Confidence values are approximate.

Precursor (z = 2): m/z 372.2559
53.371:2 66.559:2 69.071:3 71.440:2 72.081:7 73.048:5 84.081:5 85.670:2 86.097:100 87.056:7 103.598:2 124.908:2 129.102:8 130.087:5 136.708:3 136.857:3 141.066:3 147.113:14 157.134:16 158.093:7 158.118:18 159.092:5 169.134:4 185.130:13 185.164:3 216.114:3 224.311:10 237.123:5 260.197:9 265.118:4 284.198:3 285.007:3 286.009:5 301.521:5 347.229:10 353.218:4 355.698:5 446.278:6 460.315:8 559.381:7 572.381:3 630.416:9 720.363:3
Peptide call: IAVISLK
ID confidence: very strong, 99%
Mods: none | Chemical formula: C35H66N8O9 | Monoisotopic mass: 742.4953 Da | Precursor mass error: +2.6 ppm | Explained intensity: 62% | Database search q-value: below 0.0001 | Source protein: SCO5717 family growth-regulating ATPase (OGH68_27025, A0ABY6ICM0) | Location: 646-652 | Neutral mass: 742.497 Da | Stretches of unproven order: none
Labelled peaks: {"imm(V)": 72.081, "imm(K-NH3)": 84.081, "imm(L/I)": 86.097, "y1-H2O": 129.102, "y1-NH3": 130.087, "y1": 147.113, "a2": 157.134, "b2": 185.130, "y2": 260.197, "b3": 284.198, "y3": 347.229, "y4": 460.315, "y5": 559.381, "y6": 630.416}

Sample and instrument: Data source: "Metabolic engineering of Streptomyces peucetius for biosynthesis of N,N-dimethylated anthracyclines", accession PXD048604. The biological material was derived from Streptomyces peucetius subsp. caesius. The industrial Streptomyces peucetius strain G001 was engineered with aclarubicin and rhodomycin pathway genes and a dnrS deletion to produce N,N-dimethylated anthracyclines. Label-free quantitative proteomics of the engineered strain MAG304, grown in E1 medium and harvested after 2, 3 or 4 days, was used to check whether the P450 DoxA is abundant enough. The enzyme used for digestion was trypsin. Instrument used: Q Exactive HF. Fragmentation used: HCD.